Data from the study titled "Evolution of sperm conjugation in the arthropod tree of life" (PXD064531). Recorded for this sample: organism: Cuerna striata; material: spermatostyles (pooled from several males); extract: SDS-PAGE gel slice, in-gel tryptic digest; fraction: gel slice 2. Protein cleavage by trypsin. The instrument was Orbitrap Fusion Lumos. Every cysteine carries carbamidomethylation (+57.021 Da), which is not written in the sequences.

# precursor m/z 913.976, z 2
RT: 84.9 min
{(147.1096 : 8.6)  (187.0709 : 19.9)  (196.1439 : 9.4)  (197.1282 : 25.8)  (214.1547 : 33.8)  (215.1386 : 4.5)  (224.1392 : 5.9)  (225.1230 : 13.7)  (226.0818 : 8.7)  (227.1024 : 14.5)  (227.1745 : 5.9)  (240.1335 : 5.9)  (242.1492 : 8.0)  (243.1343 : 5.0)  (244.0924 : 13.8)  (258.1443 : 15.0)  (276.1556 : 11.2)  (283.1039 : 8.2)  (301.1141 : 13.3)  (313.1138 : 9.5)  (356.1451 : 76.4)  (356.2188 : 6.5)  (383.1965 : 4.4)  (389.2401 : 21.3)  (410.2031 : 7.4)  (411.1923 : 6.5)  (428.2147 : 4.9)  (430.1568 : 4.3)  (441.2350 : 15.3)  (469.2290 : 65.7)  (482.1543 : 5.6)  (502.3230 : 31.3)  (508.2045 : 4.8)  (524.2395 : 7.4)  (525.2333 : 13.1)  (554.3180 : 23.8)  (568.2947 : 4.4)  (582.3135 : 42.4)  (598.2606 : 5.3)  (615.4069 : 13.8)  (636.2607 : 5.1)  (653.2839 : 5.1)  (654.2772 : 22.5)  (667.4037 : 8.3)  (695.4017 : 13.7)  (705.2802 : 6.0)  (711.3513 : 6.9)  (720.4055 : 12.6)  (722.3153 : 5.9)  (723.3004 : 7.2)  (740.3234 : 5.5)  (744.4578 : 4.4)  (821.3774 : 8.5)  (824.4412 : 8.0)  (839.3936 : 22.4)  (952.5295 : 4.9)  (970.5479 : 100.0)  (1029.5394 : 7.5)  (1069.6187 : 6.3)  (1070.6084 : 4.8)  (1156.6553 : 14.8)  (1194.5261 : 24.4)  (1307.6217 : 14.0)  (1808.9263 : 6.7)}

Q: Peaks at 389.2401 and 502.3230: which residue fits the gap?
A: With a residue mass of 113.0841, leucine or isoleucine (L/I) matches the gap of 113.0829.

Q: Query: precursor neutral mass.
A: 1825.937 Da, from (m/z − 1.00728) × 2.

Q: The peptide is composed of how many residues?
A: Number of residues: 16.

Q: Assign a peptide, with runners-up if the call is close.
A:
1. QLGENESVPEEILLEK | 0.99

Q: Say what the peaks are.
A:
y2: 276.1556
y3: 389.2401
y4: 502.3230
y5: 615.4069
y6: 744.4578
y8: 970.5479
y9: 1069.6187
y10: 1156.6553
b2: 242.1492
b4: 428.2147
y2-H2O: 258.1443
y8-H2O: 952.5295
b2-H2O: 224.1392
b2-NH3: 225.1230
b4-H2O: 410.2031
b4-NH3: 411.1923
b5-H2O: 524.2395
b5-NH3: 525.2333
b6-H2O: 653.2839
b6-NH3: 654.2772
b7-H2O: 740.3234
b8-H2O: 839.3936
b11-H2O: 1194.5261
b12-H2O: 1307.6217
a2: 214.1547
GE internal: 187.0709
VP internal: 197.1282
EI-CO internal: 215.1386
EN-H2O internal: 226.0818
PE internal: 227.1024
IL internal: 227.1745
EI internal: 243.1343
EN internal: 244.0924
GEN-H2O internal: 283.1039
GEN internal: 301.1141
PEE internal: 356.1451
EIL internal: 356.2188
GENE internal: 430.1568
PEEI internal: 469.2290
PEEIL internal: 582.3135
PEEILL internal: 695.4017

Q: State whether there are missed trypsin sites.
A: No.

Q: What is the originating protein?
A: Ropporin-1-like protein (g.24510, A0A1B6FFD7, Cuerna arida), residues 84 to 99.

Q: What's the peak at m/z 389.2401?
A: The peak at m/z 389.2401 comes from y3, that is, the last 3 residues (LEK), charge 1+.

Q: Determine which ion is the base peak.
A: It is y8 at m/z 970.5479: the last 8 residues (PEEILLEK), charge 1+.